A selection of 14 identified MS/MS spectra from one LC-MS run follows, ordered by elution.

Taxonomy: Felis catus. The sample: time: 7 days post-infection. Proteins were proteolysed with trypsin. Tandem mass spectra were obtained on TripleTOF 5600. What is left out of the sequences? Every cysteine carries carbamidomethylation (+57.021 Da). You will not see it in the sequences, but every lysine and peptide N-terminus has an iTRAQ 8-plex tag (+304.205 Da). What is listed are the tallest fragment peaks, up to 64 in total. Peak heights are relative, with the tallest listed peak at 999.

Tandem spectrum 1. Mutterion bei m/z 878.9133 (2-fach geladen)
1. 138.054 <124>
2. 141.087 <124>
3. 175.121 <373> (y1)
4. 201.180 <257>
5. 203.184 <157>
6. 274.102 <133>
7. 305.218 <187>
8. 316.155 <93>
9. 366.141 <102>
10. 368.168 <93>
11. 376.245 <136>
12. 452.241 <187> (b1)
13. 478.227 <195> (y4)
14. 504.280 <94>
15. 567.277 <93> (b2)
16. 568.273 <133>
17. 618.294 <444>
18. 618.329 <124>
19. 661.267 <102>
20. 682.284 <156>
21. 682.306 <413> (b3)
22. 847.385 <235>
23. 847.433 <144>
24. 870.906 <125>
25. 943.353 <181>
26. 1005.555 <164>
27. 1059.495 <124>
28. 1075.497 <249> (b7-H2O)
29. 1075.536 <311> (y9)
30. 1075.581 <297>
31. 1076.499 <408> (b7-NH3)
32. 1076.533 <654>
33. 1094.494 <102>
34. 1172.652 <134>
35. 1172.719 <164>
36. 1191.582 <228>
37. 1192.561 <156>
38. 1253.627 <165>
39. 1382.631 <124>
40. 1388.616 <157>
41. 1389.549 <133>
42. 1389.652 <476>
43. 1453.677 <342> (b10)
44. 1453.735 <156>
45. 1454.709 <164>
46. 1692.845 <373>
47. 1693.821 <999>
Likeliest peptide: M[Oxidation]DDPTVNWSSER (99%)
Elemental formula: C66[13C]7H113N20[15N]O27S

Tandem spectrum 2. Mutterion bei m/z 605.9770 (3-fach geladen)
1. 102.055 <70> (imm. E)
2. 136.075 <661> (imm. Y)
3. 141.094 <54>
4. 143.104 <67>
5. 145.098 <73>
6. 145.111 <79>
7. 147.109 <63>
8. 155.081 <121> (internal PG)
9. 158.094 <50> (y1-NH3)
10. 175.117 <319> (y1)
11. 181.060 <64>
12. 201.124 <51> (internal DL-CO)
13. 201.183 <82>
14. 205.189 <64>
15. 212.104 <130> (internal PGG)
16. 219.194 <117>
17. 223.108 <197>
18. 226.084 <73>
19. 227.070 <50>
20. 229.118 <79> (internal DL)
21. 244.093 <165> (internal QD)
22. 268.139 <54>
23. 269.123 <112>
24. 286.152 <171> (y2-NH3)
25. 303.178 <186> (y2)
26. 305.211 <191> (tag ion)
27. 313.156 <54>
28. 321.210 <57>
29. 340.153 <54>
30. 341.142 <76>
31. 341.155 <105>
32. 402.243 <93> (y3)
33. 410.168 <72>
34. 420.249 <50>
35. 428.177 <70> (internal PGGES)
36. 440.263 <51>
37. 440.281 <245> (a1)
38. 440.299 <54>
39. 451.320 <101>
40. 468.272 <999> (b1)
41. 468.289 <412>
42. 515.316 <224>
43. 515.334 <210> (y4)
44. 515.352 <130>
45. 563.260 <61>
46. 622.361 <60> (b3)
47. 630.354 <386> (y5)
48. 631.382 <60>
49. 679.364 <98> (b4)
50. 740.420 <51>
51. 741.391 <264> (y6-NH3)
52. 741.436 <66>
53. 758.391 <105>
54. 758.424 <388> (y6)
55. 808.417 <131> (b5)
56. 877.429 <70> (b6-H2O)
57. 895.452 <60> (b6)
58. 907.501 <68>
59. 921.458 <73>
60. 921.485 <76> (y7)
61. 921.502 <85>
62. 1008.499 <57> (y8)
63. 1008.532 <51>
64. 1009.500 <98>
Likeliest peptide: YPGGESYQDLVQR (99%)
Elemental formula: C73[13C]7H122N21[15N]O26

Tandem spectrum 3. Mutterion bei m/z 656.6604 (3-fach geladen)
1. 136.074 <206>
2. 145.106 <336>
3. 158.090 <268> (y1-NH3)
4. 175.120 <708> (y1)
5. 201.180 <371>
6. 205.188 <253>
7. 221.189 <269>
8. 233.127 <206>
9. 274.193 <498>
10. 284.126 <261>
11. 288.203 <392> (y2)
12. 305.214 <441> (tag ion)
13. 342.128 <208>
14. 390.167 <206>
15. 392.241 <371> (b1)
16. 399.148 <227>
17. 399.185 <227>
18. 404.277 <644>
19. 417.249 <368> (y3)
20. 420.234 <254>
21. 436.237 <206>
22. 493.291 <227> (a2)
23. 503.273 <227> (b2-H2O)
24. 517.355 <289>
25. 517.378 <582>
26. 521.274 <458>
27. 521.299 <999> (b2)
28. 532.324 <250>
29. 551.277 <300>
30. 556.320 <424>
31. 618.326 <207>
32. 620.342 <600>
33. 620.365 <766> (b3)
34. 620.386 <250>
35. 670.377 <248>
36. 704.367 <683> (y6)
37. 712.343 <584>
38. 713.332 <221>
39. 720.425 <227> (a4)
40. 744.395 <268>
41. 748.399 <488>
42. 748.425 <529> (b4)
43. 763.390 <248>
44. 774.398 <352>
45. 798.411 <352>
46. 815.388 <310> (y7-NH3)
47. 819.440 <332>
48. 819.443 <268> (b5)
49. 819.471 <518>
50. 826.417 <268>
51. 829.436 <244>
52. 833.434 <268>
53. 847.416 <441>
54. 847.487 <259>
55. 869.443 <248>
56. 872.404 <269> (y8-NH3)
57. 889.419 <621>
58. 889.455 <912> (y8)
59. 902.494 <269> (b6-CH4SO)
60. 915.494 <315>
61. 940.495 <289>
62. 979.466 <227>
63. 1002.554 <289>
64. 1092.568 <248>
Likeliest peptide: SEVQAM[Oxidation]LGQSAEELR (99%)
Elemental formula: C74[13C]7H138N23[15N]O30S

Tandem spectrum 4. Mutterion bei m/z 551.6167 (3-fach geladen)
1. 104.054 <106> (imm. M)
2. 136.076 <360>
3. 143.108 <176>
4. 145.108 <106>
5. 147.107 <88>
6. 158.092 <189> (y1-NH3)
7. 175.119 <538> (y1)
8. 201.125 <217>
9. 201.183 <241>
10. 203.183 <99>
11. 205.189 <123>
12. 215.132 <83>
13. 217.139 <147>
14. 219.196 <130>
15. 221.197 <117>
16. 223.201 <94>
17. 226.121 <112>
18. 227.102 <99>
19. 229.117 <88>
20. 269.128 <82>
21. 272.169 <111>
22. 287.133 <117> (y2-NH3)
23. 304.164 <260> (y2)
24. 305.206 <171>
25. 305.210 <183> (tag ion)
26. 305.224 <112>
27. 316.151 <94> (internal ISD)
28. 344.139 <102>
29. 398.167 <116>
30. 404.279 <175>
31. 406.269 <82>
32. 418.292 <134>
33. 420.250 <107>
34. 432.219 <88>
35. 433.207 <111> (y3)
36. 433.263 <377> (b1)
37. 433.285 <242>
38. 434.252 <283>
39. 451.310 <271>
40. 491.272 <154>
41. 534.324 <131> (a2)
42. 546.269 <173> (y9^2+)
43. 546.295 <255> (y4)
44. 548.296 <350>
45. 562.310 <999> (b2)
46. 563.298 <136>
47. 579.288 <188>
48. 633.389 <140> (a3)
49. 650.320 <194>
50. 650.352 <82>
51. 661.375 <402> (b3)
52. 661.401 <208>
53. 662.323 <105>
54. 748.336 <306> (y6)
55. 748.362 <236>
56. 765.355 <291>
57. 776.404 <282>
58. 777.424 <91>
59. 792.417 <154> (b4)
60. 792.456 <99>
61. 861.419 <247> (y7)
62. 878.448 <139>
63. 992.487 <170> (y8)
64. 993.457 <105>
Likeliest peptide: QEVMISDLEER (99%)
Elemental formula: C62[13C]7H117N18[15N]O25S

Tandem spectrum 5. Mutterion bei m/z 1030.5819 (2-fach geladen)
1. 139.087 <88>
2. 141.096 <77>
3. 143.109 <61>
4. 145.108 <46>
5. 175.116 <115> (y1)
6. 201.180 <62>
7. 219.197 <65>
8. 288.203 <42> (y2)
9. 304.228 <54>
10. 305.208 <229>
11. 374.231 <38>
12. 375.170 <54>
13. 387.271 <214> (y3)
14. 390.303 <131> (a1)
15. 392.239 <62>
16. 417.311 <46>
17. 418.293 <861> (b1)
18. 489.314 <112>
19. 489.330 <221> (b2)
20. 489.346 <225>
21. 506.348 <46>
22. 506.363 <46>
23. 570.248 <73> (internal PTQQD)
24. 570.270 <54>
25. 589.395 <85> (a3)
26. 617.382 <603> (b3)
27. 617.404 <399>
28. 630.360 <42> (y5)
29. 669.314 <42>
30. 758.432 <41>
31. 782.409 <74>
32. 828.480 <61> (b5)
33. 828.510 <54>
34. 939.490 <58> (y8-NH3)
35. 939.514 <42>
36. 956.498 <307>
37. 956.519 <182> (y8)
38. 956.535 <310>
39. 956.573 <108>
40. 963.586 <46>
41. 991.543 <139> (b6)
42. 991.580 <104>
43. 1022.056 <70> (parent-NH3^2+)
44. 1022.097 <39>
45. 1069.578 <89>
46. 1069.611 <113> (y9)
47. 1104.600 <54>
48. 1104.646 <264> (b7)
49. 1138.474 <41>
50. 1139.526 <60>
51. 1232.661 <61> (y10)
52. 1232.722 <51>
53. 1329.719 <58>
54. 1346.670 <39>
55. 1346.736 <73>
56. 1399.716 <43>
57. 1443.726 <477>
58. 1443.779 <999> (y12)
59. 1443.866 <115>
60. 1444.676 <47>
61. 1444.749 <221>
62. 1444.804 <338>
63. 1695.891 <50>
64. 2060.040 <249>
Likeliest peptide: IAQPNYIPTQQDVLR (99%)
Elemental formula: C85[13C]7H150N25[15N]O27

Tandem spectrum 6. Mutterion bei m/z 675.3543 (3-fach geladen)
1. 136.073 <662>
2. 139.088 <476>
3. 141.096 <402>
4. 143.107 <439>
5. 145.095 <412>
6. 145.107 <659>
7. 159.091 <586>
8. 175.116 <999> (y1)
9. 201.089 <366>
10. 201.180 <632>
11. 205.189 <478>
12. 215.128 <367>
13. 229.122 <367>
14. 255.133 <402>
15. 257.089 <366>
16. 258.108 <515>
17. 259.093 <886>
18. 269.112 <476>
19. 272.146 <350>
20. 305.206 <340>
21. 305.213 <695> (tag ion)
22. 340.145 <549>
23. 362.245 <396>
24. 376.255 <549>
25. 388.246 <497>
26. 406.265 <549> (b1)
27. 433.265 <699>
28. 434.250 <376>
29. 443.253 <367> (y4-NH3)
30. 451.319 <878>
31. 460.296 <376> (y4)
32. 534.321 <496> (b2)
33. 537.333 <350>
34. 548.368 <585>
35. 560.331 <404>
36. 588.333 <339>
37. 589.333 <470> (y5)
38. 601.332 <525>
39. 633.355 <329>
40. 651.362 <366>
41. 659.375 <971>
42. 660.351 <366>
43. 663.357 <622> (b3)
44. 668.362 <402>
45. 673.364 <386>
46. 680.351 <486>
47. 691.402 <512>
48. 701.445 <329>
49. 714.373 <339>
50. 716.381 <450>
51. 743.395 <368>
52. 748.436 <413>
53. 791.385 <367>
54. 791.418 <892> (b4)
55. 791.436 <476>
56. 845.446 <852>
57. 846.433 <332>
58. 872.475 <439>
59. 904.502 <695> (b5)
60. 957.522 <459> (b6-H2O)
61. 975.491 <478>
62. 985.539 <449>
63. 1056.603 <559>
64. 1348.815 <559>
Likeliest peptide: TQEQLALEM[Oxidation]AELTAR (99%)
Elemental formula: C78[13C]7H146N23[15N]O30S

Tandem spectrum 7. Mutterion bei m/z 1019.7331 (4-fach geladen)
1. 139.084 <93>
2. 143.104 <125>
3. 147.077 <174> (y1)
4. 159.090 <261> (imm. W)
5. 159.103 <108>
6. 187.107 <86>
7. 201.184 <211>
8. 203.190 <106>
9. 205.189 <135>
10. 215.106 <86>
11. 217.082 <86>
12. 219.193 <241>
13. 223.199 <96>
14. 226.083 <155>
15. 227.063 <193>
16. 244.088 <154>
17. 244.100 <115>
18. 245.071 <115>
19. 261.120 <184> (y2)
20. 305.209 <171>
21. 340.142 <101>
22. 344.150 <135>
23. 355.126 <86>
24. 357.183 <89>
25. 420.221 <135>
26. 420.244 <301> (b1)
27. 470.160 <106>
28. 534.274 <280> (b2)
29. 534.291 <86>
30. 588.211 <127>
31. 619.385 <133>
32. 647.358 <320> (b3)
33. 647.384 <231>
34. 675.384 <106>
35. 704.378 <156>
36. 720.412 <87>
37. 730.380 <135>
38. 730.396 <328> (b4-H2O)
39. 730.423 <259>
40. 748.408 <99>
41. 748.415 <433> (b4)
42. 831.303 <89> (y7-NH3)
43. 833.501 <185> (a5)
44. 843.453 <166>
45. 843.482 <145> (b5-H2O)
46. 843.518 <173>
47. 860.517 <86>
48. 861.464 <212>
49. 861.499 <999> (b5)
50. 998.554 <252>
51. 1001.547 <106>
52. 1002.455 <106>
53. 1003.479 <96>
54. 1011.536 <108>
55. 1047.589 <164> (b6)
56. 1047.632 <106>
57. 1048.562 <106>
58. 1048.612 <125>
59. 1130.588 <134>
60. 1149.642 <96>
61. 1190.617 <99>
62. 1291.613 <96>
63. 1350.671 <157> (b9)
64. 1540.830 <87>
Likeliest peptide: DNLTLWTSDM[Oxidation]QGDGEEQNKEALQDVEDENQ (90%)
Elemental formula: C154[13C]14H263N45[15N]2O68S

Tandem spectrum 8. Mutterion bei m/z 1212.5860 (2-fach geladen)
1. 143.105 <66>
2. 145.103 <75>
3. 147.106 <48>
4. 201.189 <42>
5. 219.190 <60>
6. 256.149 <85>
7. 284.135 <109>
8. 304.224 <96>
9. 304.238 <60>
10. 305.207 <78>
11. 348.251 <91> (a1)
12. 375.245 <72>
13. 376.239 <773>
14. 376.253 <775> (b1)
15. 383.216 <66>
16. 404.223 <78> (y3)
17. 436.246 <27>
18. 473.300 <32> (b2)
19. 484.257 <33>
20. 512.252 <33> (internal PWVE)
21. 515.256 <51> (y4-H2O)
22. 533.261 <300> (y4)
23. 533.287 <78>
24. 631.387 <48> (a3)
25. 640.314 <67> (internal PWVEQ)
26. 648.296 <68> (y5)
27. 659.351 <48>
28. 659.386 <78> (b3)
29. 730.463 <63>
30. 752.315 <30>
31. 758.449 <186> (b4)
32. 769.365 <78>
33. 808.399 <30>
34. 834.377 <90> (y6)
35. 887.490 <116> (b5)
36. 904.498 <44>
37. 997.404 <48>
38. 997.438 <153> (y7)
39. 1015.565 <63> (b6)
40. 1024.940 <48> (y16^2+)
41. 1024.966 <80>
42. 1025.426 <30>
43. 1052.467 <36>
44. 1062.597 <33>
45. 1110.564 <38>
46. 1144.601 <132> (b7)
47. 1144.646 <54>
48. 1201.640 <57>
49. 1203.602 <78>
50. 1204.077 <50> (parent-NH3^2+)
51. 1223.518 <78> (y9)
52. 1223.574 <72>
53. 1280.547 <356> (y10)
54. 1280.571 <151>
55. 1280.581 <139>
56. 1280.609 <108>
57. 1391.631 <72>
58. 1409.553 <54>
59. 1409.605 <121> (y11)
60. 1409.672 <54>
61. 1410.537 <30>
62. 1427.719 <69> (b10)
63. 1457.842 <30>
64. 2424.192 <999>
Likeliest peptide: APWVEQEGPEYWDEQTR (99%)
Elemental formula: C102[13C]7H154N27[15N]O35

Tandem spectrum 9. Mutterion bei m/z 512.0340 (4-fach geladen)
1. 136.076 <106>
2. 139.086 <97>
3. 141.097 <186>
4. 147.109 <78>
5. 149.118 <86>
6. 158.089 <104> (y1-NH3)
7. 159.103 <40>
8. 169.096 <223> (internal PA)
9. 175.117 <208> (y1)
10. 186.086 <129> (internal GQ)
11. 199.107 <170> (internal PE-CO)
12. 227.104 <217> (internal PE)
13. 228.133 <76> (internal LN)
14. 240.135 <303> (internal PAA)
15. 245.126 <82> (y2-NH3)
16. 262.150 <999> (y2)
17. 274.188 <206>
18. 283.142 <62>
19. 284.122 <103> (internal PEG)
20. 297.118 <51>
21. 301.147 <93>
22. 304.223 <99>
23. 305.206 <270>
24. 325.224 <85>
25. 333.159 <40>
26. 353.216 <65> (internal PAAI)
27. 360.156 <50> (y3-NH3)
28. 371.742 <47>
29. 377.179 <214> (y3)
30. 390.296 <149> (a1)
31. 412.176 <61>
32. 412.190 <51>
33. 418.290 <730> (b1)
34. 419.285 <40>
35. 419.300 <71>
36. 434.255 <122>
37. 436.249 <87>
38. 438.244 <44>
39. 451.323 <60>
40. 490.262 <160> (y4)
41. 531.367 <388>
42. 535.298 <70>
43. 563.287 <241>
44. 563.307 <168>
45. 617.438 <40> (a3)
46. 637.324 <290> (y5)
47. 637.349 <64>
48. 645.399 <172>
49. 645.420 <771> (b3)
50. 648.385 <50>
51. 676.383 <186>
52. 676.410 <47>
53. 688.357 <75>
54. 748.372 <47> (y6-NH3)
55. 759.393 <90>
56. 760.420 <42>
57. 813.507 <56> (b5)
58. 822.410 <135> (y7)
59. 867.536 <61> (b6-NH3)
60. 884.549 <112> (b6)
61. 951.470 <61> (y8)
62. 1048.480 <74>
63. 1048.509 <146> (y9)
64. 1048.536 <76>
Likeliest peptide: ILNPAAIPEGQFIDSR (99%)
Elemental formula: C85[13C]7H149N24[15N]O27

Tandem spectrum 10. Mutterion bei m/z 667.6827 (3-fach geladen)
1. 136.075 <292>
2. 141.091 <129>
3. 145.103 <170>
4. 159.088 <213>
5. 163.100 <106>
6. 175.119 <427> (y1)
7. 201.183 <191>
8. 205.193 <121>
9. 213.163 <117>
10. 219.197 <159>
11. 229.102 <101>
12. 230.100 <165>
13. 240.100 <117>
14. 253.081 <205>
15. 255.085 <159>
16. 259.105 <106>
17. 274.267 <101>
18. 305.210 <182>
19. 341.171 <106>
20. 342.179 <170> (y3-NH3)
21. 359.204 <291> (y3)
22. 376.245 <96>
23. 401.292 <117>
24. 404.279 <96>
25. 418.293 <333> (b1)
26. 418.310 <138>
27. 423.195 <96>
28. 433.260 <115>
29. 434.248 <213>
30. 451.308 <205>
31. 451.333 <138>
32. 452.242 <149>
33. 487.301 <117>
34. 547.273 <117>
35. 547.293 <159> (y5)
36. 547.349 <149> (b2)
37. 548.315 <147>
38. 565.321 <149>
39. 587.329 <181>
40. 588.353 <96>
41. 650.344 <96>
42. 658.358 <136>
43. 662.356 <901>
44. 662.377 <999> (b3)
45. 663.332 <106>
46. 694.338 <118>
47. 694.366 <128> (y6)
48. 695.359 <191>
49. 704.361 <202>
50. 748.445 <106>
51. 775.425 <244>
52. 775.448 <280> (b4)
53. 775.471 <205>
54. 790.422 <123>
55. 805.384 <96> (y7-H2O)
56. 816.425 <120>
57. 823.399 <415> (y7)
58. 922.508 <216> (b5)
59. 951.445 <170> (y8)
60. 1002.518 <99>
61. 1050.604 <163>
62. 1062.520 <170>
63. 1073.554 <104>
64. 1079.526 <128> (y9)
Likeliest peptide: LEDIFQQEFSTPSR (99%)
Elemental formula: C82[13C]7H137N22[15N]O29

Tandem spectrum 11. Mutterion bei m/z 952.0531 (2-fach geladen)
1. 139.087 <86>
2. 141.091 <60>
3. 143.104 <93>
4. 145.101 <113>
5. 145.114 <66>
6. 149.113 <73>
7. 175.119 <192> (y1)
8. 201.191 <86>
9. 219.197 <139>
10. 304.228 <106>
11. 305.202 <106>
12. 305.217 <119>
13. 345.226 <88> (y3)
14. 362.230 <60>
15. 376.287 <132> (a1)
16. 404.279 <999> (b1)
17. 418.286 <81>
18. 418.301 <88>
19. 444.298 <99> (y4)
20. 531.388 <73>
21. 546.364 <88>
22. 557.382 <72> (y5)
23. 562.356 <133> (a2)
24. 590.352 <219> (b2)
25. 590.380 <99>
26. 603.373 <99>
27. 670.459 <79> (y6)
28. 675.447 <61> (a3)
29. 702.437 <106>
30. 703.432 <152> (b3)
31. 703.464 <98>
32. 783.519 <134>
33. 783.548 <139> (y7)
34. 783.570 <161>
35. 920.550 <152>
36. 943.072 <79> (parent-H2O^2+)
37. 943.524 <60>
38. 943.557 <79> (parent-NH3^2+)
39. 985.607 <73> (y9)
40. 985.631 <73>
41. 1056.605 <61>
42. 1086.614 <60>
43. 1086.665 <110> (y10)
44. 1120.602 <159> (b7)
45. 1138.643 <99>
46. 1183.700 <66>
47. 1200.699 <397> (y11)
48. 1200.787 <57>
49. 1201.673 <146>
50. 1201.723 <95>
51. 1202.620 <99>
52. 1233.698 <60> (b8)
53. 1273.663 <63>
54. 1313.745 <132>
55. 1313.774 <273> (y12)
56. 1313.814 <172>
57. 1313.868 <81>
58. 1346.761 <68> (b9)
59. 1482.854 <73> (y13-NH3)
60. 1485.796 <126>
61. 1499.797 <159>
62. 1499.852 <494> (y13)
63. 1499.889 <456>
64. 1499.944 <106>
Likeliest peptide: VWINTSDIILVGLR (99%)
Elemental formula: C81[13C]7H147N22[15N]O23

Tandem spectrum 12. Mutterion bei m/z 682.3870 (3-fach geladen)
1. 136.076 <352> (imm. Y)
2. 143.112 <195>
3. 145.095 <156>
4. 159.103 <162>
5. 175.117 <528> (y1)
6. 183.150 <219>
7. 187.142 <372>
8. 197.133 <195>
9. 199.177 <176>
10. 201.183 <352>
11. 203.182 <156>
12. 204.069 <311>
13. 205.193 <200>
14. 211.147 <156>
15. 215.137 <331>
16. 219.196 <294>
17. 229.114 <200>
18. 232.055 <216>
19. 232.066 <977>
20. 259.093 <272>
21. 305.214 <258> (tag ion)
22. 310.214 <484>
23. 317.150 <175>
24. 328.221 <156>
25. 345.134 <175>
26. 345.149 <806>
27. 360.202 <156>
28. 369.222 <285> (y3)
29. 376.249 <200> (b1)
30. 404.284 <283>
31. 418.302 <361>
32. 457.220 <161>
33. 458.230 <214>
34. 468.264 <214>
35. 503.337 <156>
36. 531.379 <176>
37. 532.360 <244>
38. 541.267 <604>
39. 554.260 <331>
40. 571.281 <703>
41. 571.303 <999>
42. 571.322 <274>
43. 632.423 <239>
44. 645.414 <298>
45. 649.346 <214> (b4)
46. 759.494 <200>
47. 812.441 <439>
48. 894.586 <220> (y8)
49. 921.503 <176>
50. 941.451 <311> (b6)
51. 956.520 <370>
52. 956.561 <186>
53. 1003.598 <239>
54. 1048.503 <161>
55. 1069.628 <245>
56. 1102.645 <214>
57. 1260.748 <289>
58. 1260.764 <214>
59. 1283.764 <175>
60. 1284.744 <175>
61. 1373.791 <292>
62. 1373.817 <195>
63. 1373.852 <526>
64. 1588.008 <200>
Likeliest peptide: AGTDEYPLLSLLVPPR (90%)
Elemental formula: C87[13C]7H153N22[15N]O27

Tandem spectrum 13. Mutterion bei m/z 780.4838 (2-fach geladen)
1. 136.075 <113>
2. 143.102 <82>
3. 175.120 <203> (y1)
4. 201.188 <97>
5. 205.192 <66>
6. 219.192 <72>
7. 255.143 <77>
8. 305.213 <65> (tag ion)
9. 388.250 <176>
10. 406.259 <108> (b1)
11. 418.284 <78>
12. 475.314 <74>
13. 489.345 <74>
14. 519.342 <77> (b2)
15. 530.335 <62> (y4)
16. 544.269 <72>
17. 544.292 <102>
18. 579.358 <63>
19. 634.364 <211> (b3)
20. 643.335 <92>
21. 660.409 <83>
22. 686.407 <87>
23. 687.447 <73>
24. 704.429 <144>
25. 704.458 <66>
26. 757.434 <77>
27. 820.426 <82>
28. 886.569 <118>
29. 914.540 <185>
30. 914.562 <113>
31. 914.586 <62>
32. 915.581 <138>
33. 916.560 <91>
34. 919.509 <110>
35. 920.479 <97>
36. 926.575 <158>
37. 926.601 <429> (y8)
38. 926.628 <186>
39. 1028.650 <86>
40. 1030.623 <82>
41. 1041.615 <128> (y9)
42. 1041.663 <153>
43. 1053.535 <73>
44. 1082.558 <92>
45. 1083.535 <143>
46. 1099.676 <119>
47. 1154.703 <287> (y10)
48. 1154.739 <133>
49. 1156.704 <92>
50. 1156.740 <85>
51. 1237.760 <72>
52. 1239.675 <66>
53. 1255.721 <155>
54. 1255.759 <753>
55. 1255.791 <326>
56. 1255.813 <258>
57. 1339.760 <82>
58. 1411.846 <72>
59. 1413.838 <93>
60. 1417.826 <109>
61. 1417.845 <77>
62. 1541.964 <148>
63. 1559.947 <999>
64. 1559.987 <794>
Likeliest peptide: TIDGILLLIER (99%)
Elemental formula: C64[13C]7H126N17[15N]O20

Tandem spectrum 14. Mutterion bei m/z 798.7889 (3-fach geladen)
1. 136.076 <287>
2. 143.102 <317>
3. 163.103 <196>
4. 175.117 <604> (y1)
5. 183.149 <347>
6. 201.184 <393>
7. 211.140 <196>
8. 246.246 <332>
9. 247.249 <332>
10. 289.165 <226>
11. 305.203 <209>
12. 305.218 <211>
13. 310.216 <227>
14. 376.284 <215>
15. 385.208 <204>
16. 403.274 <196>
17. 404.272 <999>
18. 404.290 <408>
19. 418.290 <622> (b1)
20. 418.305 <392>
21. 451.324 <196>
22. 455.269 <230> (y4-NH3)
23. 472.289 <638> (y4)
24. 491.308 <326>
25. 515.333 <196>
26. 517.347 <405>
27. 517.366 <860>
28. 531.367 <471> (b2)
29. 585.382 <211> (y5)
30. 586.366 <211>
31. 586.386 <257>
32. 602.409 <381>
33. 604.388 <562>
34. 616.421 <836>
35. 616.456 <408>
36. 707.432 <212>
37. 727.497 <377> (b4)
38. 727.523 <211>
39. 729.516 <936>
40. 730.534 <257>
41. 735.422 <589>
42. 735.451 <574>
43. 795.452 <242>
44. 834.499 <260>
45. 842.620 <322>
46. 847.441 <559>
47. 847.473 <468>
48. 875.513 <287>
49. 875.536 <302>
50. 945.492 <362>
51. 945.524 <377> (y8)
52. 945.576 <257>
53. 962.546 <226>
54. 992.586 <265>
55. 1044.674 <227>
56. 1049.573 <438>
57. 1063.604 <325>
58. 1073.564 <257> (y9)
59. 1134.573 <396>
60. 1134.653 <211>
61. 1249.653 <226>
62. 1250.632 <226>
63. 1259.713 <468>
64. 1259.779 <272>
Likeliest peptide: LLPVFAQTFQQTMLPSIR (90%)
Elemental formula: C104[13C]7H180N27[15N]O28S
Probably mixed in: VSLMVTGAAPISSPVLMFLR, charge 3, m/z 798.46; its peaks: 491.31 -> b2 | 834.50 -> b5 | 875.51 -> y7 | 962.55 -> y8 | 1049.57 -> y9 | 1063.60 -> b8 | 1259.71 -> y11